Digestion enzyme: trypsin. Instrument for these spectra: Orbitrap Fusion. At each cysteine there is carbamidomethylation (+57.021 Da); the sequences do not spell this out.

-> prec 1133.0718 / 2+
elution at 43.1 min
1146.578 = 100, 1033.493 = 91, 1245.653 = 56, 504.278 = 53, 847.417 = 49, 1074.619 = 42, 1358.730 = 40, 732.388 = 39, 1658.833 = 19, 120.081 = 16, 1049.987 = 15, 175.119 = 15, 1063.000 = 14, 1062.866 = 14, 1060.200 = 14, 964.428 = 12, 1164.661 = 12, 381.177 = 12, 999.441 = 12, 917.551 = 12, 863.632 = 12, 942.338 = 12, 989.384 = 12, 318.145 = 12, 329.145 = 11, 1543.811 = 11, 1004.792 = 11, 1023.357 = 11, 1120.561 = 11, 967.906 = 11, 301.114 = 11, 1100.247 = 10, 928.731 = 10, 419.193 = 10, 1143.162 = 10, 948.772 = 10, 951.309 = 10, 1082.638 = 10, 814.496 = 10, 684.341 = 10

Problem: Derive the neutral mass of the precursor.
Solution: Multiplying (m/z − 1.00728) by 2 gives a neutral mass of 2264.129 Da.

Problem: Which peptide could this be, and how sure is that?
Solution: FSTTGLDGQLVIWDLDSLER
Match probability: 99%

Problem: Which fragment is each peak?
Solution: 175.12 [y1] | 504.28 [y4] | 732.39 [y6] | 847.42 [y7] | 1033.49 [y8] | 1146.58 [y9] | 1245.65 [y10] | 1358.73 [y11] | 1543.81 [y13] | 1658.83 [y14] | 318.15 [b3-H2O] | 419.19 [b4-H2O] | 301.11 [int(DGQ)] | 120.08 [imm. F]

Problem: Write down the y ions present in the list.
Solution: y1, y4, y6, y7, y8, y9, y10, y11, y13 and y14.

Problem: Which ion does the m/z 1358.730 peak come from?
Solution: The signal at m/z 1358.730 is annotated y11: the last 11 residues (LVIWDLDSLER), charge 1+.

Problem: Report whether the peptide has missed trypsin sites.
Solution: The peptide contains none.